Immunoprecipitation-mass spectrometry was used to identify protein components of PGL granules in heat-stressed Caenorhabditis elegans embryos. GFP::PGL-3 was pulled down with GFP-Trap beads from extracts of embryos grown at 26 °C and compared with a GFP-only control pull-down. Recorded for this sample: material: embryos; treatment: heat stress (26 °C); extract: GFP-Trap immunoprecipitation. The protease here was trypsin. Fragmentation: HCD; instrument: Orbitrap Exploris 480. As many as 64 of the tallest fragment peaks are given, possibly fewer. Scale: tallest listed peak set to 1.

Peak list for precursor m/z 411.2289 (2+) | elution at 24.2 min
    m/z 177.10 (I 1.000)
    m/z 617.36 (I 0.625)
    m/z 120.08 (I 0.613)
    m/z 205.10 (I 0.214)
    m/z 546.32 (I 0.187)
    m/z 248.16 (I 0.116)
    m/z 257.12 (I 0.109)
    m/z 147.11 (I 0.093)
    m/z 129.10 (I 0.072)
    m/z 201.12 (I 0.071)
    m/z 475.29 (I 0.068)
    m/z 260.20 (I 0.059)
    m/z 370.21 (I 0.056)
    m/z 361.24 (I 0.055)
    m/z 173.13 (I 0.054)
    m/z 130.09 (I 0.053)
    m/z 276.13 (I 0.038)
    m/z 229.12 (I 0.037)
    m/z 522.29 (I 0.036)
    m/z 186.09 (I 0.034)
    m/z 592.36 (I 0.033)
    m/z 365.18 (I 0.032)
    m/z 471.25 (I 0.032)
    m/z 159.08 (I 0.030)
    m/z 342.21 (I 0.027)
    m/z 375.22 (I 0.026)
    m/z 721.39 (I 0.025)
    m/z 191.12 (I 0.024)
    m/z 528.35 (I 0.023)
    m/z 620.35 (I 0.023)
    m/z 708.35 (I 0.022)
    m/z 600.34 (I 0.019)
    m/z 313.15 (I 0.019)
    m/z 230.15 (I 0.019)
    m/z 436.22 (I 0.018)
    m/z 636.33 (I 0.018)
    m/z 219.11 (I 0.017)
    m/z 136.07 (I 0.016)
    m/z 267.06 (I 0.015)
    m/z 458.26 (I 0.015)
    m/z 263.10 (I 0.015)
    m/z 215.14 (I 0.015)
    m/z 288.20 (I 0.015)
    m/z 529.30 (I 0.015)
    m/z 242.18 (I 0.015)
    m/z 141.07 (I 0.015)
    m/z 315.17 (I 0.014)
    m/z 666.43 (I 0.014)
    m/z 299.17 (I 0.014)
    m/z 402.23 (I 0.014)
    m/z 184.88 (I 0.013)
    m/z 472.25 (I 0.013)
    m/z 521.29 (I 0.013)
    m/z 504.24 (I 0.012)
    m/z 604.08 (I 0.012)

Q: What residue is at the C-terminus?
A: Lysine, written K.

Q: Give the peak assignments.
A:
120.08: imm(F)
129.10: y1-H2O
130.09: y1-NH3
147.11: y1
177.10: a2
186.09: int AN
205.10: b2
215.14: int LT
230.15: y2-H2O
248.16: y2
257.12: int AAN
276.13: b3
299.17: int ANL
361.24: y3
370.21: int AANL
402.23: prec-H2O++
458.26: y4-NH3
475.29: y4
529.30: y5-NH3
546.32: y5
617.36: y6

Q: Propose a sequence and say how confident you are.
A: GFAANLTK
Estimated probability: 0.99

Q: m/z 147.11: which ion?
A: At m/z 147.11 the ion is y1, which denotes the last residue (K), charge 1+.

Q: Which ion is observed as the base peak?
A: The m/z 177.10 peak is a2, meaning the first 2 residues (GF), charge 1+, minus CO.